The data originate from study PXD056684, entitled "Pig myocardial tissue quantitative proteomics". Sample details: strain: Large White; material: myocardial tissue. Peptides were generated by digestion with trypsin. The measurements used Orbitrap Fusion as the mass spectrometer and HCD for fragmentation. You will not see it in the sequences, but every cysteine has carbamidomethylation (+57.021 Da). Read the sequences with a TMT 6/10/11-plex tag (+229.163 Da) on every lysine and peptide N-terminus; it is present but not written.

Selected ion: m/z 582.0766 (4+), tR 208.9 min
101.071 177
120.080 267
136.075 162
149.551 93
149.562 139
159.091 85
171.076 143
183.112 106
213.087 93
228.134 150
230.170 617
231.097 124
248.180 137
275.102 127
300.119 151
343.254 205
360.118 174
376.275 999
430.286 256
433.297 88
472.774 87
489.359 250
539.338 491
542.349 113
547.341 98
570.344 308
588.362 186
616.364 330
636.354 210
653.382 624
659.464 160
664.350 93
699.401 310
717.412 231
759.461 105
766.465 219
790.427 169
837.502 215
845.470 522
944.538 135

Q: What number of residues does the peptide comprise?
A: 16 residues long.

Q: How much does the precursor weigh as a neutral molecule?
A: 2324.277 Da, found by subtracting 1.00728 from the m/z and multiplying the difference by 4.

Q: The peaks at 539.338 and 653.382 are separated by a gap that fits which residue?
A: Here the gap is 114.044, a match for asparagine (N) with its residue mass of 114.043.

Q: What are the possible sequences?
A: LSWTQVSTEVQALNYK (99%)

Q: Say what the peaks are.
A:
376.275 y1
539.338 y2
653.382 y3
766.465 y4
837.502 y5
343.254 b1
430.286 b2
616.364 b3
717.412 b4
845.470 b5
944.538 b6
636.354 y3-NH3
699.401 b4-H2O
213.087 internal-TE-H2O
228.134 internal-QV
231.097 internal-TE
101.071 imm. Q
136.075 imm. Y
159.091 imm. W
230.170 cleaved tag

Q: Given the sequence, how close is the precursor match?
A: Calculated m/z: 582.0768; error: -0.4 ppm.

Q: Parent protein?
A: Titin (A0A480SN35), residues 19622 to 19637; it is shared, with other genes numbering 19.

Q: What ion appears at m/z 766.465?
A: m/z 766.465 represents y4, namely the last 4 residues (LNYK), charge 1+.

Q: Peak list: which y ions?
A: y1, y2, y3, y4 and y5.